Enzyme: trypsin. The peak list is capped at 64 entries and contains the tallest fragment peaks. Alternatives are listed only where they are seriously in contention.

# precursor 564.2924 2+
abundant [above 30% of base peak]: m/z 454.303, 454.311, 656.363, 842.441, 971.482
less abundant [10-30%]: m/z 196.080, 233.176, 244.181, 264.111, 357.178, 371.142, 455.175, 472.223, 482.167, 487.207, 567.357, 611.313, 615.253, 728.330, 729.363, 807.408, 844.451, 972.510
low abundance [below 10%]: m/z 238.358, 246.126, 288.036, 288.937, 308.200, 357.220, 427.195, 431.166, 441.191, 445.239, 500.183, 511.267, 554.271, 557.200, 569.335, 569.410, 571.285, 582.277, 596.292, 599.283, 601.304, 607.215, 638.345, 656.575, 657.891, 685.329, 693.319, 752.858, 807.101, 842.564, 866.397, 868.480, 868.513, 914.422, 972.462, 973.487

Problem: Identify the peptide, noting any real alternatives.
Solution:
  GVEWSDPLPK: 0.99

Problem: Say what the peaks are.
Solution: 656.363: y6+, 842.441: y7+, 971.482: y8+, 454.303: y4+, 472.223: b4+, 638.345: y6-H2O+, 569.335: y5+, 308.200: int PLP, 866.397: b8-H2O+

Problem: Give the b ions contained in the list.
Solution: b4.